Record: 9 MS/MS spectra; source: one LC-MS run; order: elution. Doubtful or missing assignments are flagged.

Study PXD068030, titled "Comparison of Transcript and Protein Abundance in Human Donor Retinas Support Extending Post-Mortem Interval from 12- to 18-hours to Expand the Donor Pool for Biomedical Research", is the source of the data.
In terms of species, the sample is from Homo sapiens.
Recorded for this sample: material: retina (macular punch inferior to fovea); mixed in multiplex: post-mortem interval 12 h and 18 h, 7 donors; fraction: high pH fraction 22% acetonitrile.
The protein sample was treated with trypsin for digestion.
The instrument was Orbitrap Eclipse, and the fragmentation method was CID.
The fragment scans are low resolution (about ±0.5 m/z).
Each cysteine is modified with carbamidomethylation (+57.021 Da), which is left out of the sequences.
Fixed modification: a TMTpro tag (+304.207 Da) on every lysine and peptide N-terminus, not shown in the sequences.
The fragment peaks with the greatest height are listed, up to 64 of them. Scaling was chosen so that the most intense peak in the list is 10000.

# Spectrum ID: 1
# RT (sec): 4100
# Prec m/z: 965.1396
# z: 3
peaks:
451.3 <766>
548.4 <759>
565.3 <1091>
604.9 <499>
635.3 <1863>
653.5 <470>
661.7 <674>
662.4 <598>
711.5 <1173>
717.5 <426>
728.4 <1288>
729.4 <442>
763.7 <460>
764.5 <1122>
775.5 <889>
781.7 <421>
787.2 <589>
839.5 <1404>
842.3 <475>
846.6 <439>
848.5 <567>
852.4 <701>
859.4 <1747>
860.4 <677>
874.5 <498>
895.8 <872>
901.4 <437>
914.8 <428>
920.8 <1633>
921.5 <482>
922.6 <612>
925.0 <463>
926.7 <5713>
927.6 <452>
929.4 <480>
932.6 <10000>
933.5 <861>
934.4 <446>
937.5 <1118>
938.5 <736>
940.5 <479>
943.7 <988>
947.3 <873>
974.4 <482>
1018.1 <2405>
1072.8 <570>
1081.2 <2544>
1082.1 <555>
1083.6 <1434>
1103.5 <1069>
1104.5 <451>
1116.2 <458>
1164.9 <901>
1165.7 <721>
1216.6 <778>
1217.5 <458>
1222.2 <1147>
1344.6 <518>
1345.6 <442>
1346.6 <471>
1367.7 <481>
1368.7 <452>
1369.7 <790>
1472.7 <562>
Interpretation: SSSS[Phospho]PQHLNVQQLEDMYNK
Match probability: 0.60
Other possibilities: SSS[Phospho]SPQHLNVQQLEDMYNK (0.15); SS[Phospho]SSPQHLNVQQLEDMYNK (0.15); S[Phospho]SSSPQHLNVQQLEDMYNK (0.10)
Protein's organism: Homo sapiens
Identified fragments (best match): 932.6 precursor-H3PO4³⁺; 1081.2 y(15)²⁺; 1018.1 b(15)²⁺; 635.3 b(4)-H3PO4; 859.4 y(4); 1083.6 b(16)²⁺; 839.5 b(12)²⁺; 728.4 y(3); 711.5 b(10)²⁺; 1222.2 b(18)²⁺; 565.3 y(2); 1103.5 y(6); 1164.9 b(17)²⁺ or y(16)²⁺; 775.5 b(11)²⁺; 895.8 b(13)²⁺; 1216.6 y(7); 662.4 b(10)-H3PO4²⁺; 1472.7 y(9); 1344.6 y(8); 604.9 b(8)²⁺; 974.4 y(5); 1217.5 y(7) isotope; 1116.2 b(17)-H3PO4²⁺; 1104.5 y(6) isotope; 1345.6 y(8) isotope; 729.4 y(3) isotope

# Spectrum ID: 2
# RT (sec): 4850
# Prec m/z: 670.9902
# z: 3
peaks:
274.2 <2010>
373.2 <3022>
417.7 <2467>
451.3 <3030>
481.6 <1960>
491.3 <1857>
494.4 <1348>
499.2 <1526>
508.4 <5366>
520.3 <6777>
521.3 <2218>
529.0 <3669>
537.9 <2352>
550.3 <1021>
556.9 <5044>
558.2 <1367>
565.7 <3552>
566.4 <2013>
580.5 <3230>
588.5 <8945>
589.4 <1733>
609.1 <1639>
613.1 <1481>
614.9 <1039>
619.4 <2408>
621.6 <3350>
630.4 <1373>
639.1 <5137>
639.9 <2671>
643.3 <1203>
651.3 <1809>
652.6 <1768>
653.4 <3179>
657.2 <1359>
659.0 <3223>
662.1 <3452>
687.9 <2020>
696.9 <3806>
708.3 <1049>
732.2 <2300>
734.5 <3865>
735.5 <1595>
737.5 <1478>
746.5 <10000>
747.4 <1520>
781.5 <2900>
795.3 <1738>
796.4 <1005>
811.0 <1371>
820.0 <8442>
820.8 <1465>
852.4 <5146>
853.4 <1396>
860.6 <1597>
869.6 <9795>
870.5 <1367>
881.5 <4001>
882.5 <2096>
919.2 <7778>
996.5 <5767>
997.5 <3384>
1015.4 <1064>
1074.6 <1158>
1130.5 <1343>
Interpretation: N[Deamidated]ACGSGYDFDVFVVR
Match probability: 0.98
Mass error: +0.5 ppm | Protein's organism: Homo sapiens | Stretches of unproven order: N1-A2
Identified fragments: 746.5 b(11)²⁺; 869.6 b(13)²⁺; 820.0 b(12)²⁺; 919.2 b(14)²⁺; 520.3 y(4); 996.5 y(8); 508.4 b(7)²⁺; 852.4 b(6); 639.1 b(9)²⁺; 556.9 b(8)-H2O²⁺; 881.5 y(7); 734.5 y(6); 696.9 b(10)²⁺; 565.7 b(8)²⁺; 997.5 y(8) isotope; 580.5 y(9)²⁺; 373.2 y(3); 619.4 y(5); 521.3 y(4) isotope; 882.5 y(7) isotope; 687.9 b(10)-H2O²⁺; 274.2 y(2); 491.3 b(2); 651.3 b(3); 652.6 y(11)²⁺; 795.3 b(5); 609.1 y(10)²⁺; 860.6 b(13)-H2O²⁺; 735.5 y(6) isotope; 499.2 y(8)²⁺ or b(7)-H2O²⁺; 737.5 b(11)-H2O²⁺; 853.4 b(6) isotope; 630.4 b(9)-H2O²⁺; 811.0 b(12)-H2O²⁺; 1130.5 b(8); 1015.4 b(7); 708.3 b(4)

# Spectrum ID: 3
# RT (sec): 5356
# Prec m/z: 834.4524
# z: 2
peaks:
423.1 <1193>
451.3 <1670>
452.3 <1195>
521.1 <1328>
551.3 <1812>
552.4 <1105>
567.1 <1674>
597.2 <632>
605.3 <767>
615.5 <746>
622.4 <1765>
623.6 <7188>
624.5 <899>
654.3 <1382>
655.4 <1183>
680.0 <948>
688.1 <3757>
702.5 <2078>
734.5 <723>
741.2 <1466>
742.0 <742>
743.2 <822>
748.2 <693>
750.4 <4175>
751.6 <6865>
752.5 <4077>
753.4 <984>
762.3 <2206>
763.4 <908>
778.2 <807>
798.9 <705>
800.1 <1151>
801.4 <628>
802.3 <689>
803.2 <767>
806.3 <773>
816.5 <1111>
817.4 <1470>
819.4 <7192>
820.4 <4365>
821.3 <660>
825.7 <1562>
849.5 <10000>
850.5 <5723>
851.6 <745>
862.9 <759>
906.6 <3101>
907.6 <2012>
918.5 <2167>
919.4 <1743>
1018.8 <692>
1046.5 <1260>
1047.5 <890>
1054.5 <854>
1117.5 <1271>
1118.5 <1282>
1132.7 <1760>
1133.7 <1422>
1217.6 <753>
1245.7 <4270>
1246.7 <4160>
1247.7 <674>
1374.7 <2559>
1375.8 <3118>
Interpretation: FVAQVGPEIEQF
Match probability: 0.99
Mass error: +0.7 ppm | Protein's organism: Homo sapiens | Specificity: one end was not made by the enzyme | Stretches of unproven order: F1-V2, P7-E8, Q11-F12
Identified fragments: 849.5 b(5); 819.4 y(7); 850.5 b(5) isotope; 820.4 y(7) isotope; 1245.7 b(9); 750.4 b(4); 1246.7 b(9) isotope; 906.6 b(6); 1374.7 b(10); 762.3 y(6); 918.5 y(8); 907.6 b(6) isotope; 551.3 b(2); 622.4 b(3); 1132.7 b(8); 825.7 precursor-H2O²⁺; 1133.7 b(8) isotope; 1117.5 y(10); 1046.5 y(9); 423.1 y(3); 763.4 y(6) isotope; 1047.5 y(9) isotope; 605.3 b(3)-NH3; 802.3 y(7)-NH3; 801.4 y(7)-H2O

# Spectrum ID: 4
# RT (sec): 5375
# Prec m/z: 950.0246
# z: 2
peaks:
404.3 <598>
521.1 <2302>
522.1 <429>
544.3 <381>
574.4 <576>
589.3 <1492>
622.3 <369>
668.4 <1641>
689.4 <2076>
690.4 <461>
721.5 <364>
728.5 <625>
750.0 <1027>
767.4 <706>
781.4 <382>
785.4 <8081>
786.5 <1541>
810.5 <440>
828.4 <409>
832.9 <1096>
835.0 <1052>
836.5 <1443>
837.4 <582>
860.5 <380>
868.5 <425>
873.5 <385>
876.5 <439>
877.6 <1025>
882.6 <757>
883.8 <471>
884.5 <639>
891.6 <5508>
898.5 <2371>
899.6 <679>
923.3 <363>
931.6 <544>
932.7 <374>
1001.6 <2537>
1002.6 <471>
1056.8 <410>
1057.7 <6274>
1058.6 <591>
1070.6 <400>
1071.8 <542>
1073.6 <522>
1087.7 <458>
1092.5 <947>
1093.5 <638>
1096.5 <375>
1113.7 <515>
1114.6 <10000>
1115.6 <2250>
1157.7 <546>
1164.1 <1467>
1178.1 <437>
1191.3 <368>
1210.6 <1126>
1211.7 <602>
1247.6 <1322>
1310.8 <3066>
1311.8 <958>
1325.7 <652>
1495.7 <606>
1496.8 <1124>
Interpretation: VGLDPSQLPVGEN[Deamidated]GIV
Match probability: 0.95
Mass error: +1.3 ppm | Protein's organism: Homo sapiens | Stretches of unproven order: G2-L3, G11-E12, N13-V16
Identified fragments: 1114.6 b(8); 785.4 y(8); 1310.8 b(10); 1001.6 b(7); 898.5 y(9); 1115.6 b(8) isotope; 689.4 b(4); 786.5 b(5); 589.3 y(6); 1210.6 y(12); 1496.8 b(12); 1311.8 b(10) isotope; 767.4 y(8)-H2O; 899.6 y(9) isotope; 1325.7 y(13); 1495.7 y(15); 1211.7 b(9); 404.3 b(1); 574.4 b(3); 1113.7 y(11); 1002.6 b(7) isotope; 690.4 b(4) isotope; 873.5 b(6)

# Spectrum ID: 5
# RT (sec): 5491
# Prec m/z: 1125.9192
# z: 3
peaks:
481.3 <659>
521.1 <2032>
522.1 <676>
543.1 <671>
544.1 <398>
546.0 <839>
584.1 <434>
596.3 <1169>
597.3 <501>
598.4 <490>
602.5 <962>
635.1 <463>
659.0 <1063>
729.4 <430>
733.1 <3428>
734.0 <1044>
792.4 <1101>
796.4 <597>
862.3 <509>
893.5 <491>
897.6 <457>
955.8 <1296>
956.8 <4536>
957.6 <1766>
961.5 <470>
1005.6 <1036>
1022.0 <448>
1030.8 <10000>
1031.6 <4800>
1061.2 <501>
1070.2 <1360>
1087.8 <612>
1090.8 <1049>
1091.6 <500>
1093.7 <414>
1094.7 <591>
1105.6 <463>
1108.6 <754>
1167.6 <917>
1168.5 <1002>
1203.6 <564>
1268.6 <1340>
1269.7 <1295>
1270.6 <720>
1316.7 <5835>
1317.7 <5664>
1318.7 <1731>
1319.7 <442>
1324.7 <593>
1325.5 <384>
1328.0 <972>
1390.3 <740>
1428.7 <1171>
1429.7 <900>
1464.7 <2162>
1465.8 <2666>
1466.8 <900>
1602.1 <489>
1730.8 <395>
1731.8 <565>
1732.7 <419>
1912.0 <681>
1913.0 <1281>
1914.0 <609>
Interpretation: EEGGGQVELIPN[Deamidated]GVNIPVTPQNVYEYVR
Match probability: 0.70
Other possibilities: EEGGGQVELIPNGVN[Deamidated]IPVTPQNVYEYVR (0.15)
Protein's organism: Homo sapiens
Identified fragments (best match): 1030.8 y(18)²⁺; 1316.7 b(10); 1317.7 b(10) isotope; 956.8 b(16)²⁺; 733.1 y(12)²⁺; 1464.7 y(12); 1268.6 y(10); 1269.7 y(10) isotope; 659.0 b(10)²⁺; 602.5 b(9)²⁺ or b(3)-H2O; 1167.6 y(9); 546.0 b(8)²⁺; 1912.0 b(16); 1203.6 b(9); 862.3 b(6); 961.5 b(7); 635.1 y(10)²⁺; 729.4 y(5)

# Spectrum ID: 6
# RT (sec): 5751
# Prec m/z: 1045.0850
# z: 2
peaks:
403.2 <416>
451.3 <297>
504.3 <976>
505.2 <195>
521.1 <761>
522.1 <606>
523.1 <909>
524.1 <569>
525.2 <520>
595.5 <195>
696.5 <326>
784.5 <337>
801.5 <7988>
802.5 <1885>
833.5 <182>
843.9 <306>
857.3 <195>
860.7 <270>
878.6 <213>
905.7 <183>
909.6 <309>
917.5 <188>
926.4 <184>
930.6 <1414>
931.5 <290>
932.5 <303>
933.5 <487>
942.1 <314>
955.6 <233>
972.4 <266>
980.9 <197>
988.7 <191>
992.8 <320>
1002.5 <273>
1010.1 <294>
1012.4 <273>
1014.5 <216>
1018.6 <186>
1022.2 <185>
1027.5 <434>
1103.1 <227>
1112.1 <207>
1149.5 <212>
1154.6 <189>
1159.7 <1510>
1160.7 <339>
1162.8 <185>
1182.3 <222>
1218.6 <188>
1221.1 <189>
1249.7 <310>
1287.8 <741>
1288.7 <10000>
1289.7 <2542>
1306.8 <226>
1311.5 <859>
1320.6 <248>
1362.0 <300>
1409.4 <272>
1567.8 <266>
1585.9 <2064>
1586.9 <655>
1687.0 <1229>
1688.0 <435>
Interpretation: LGLESEILEPSITPVTS
Match probability: 0.90
Mass error: +1.3 ppm | Protein's organism: Homo sapiens | Specificity: one end was not made by the enzyme | Stretches of unproven order: L1-E6, P10-I12, P14-S17
Identified fragments: 1288.7 b(9); 801.5 y(8); 1289.7 b(9) isotope; 1585.9 b(12); 802.5 y(8) isotope; 1159.7 b(8); 930.6 y(9); 1687.0 b(13); 504.3 y(5); 1586.9 b(12) isotope; 933.5 b(6); 1688.0 b(13) isotope; 403.2 y(4); 1160.7 b(8) isotope; 931.5 y(9) isotope; 505.2 y(5) isotope

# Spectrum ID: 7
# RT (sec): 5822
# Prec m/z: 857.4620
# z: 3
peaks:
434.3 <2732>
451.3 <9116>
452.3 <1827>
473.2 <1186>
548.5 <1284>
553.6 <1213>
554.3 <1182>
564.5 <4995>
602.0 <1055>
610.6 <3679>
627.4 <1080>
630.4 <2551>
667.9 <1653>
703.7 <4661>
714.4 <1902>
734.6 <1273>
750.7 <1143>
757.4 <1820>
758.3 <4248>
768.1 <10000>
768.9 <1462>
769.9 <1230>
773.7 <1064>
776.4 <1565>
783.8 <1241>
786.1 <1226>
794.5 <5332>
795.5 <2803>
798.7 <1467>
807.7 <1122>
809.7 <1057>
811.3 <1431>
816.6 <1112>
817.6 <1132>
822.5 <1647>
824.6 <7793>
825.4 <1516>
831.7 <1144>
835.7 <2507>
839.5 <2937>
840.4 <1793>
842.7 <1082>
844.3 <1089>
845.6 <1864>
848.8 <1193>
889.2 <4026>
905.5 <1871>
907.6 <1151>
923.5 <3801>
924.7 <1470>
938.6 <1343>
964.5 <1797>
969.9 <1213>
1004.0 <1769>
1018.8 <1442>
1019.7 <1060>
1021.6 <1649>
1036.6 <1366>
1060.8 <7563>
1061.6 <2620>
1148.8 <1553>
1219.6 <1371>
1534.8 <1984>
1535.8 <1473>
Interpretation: EPVTLDFLDAELEN[Deamidated]DIK
Match probability: 0.98
Mass error: -0.7 ppm | Protein's organism: Homo sapiens | Stretches of unproven order: P2-V3, T4-L8, D9-A10, N14-D15
Identified fragments: 768.1 b(11)²⁺; 451.3 y(1); 824.6 b(12)²⁺; 1060.8 b(16)²⁺; 794.5 y(4); 564.5 y(2); 703.7 b(10)²⁺; 889.2 b(13)²⁺; 923.5 y(5); 610.6 b(8)²⁺; 795.5 y(4) isotope; 434.3 b(1); 630.4 b(3); 1534.8 b(11); 905.5 y(5)-H2O; 452.3 y(1) isotope; 1004.0 b(15)²⁺; 776.4 y(4)-H2O; 1535.8 b(11) isotope; 924.7 y(5) isotope; 1219.6 b(8) or y(8)-NH3; 1036.6 y(6)

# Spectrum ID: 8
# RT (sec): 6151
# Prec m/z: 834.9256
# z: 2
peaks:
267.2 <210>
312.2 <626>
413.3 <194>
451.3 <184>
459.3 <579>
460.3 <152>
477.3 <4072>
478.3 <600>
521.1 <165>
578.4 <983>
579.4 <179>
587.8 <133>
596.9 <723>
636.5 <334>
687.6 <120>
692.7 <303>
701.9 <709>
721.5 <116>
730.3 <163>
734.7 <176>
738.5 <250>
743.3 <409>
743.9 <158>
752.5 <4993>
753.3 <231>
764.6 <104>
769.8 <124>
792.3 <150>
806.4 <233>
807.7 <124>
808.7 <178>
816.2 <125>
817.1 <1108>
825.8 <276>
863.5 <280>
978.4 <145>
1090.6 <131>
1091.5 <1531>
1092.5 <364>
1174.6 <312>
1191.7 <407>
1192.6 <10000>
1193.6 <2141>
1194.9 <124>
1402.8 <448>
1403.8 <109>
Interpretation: DQWEDLTPLTF
Match probability: 0.99
Mass error: -0.1 ppm | Protein's organism: Homo sapiens | Specificity: one end was not made by the enzyme | Stretches of unproven order: D1-E4, P8-L9, T10-F11
Identified fragments: 1192.6 b(7); 477.3 y(4); 1193.6 b(7) isotope; 1091.5 b(6); 578.4 y(5); 478.3 y(4) isotope; 459.3 y(4)-H2O; 1402.8 b(9); 1092.5 b(6) isotope; 1174.6 b(7)-H2O; 863.5 b(4); 825.8 precursor-H2O²⁺; 806.4 y(7); 267.2 y(2); 579.4 y(5) isotope; 460.3 y(4)-H2O isotope; 978.4 b(5); 1403.8 b(9) isotope

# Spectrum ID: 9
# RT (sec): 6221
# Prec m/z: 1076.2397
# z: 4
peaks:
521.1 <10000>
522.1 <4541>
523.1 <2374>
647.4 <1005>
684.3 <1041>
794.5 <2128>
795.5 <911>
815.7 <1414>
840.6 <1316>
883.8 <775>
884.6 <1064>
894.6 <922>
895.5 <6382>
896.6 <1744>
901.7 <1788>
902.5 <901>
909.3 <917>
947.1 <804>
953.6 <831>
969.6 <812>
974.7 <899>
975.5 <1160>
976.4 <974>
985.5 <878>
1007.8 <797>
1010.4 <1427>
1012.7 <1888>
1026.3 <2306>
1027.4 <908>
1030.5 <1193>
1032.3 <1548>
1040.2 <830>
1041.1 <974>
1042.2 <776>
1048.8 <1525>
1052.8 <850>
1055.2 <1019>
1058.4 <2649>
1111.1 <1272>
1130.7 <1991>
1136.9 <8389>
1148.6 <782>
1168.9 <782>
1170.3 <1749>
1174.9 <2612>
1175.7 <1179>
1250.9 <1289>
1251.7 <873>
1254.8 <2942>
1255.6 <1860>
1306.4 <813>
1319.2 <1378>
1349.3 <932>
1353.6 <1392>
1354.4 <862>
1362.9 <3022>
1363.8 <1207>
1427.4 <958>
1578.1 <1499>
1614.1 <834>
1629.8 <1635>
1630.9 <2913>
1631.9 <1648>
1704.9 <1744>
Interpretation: GWVFTPGVDDAESECGLDNFGDFDWVIEN[Deamidated]HGVEQR
Match probability: 0.65
Other possibilities: GWVFTPGVDDAESECGLDNFGDFDWVIENHGVEQ[Deamidated]R (0.25)
Protein's organism: Homo sapiens
Identified fragments (best match): 1136.9 y(30)³⁺; 895.5 b(5); 1362.9 y(23)²⁺; 1254.8 y(21)²⁺; 1174.9 y(20)²⁺; 794.5 b(4); 1130.7 b(8)-H2O or y(30)-H2O³⁺; 901.7 y(15)²⁺; 896.6 b(5) isotope; 1629.8 y(13); 1032.3 y(17)²⁺; 1578.1 y(27)²⁺; 815.7 y(13)²⁺; 1319.2 y(22)²⁺; 840.6 y(7); 647.4 b(3); 1427.4 y(24)²⁺; 795.5 b(4) isotope; 974.7 b(6)-H2O; 969.6 y(8) or y(25)-H2O³⁺; 1007.8 y(26)-H2O³⁺; 1148.6 b(8); 1168.9 b(19)-H2O²⁺